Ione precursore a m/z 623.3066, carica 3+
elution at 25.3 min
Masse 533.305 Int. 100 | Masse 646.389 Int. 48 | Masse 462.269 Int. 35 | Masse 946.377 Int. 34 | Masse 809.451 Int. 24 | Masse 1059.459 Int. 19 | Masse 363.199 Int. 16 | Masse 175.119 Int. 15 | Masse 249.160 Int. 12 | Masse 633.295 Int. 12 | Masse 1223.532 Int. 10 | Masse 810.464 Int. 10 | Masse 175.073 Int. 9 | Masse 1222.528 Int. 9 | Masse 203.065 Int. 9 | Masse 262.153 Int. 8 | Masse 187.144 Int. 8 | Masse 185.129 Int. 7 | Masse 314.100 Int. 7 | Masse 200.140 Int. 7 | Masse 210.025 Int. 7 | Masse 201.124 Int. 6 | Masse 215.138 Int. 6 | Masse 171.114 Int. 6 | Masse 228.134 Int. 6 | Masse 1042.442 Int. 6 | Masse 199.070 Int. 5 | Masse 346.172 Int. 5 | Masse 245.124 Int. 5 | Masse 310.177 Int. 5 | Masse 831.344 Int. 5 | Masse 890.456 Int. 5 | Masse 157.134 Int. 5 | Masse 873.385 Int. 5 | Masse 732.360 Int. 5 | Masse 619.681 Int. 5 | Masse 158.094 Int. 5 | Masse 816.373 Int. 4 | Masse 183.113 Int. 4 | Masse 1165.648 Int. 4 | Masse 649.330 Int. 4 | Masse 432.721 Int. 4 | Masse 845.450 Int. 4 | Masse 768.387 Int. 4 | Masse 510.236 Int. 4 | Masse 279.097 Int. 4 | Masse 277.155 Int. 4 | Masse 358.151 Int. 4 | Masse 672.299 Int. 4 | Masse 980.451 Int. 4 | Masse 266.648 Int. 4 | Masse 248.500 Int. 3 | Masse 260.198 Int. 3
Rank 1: DSEENKQDLYIAVTSR
Reliability: 0.99
Modified residues: none
Molecular formula: C78H126N22O31
Calculated mass: 1866.8959 Da
Precursor mass error: +1.1 ppm
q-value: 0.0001
Precursor neutral mass: 1866.898 Da
Peak identities: 533.305 (y(5)), 646.389 (y(6)), 462.269 (y(4)), 946.377 (b(8)), 809.451 (y(7)), 1059.459 (b(9)), 363.199 (y(3)), 175.119 (y(1)), 249.160 (LY-CO internal), 1223.532 (b(10) isotope), 175.073 (a(2)), 1222.528 (b(10)), 203.065 (b(2)), 262.153 (y(2)), 185.129 (IA internal), 314.100 (b(3)-H2O), 201.124 (VT internal), 171.114 (AV internal), 1042.442 (b(9)-NH3), 346.172 (y(3)-NH3), 245.124 (y(2)-NH3), 831.344 (b(7)), 157.134 (IA-CO internal), 158.094 (y(1)-NH3), 183.113 (VT-H2O internal), 277.155 (LY internal)

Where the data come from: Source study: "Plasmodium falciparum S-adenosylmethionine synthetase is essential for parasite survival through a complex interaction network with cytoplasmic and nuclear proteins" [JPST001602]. The sample: organism: Plasmodium falciparum; strain: NF54; extract: streptavidin pull-down of biotinylated proteins; method: nanoLC-MS/MS Orbitrap Exploris 480 DDA positive mode. Cleaved with trypsin. Method used for fragmentation: HCD.